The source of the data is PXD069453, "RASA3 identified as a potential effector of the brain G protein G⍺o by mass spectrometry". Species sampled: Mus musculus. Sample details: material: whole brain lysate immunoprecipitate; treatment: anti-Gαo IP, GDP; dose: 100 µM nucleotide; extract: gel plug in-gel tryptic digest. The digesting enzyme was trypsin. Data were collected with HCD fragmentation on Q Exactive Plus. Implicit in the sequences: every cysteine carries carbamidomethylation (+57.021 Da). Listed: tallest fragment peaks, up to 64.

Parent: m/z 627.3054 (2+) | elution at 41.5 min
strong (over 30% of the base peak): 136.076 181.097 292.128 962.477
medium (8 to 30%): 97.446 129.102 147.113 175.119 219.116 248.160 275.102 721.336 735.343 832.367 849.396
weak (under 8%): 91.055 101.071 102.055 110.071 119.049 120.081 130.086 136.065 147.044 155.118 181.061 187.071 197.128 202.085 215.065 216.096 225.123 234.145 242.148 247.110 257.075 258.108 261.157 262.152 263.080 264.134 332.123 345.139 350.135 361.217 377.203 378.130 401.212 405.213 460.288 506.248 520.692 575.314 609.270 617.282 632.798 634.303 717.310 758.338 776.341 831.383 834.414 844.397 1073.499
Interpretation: YQLQSQEETK
Certainty: almost certain, 99%
Competing matches: none
Modified residues: none; Molecular formula: C53H84N14O21; Error: +2.2 ppm; Explained intensity: 62%; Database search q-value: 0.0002; Protein match: Neuron navigator 1 (Nav1, Q8CH77); Residues: 948-957; Protein's organism: Mus musculus; Residues the ladder does not order: Y1-Q2
Matched peaks: 101.071 [imm Q]; 102.055 [imm E]; 129.102 [y1-H2O]; 130.086 [y1-NH3]; 136.076 [imm Y]; 147.113 [y1]; 216.096 [internal-QS]; 242.148 [internal-QL]; 248.160 [y2]; 258.108 [internal-QE]; 264.134 [a2]; 275.102 [b2-NH3]; 292.128 [b2]; 345.139 [internal-SQE]; 377.203 [y3]; 405.213 [b3]; 506.248 [y4]; 617.282 [y5-NH3]; 634.303 [y5]; 721.336 [y6]; 831.383 [y7-H2O]; 832.367 [y7-NH3]; 849.396 [y7]; 962.477 [y8]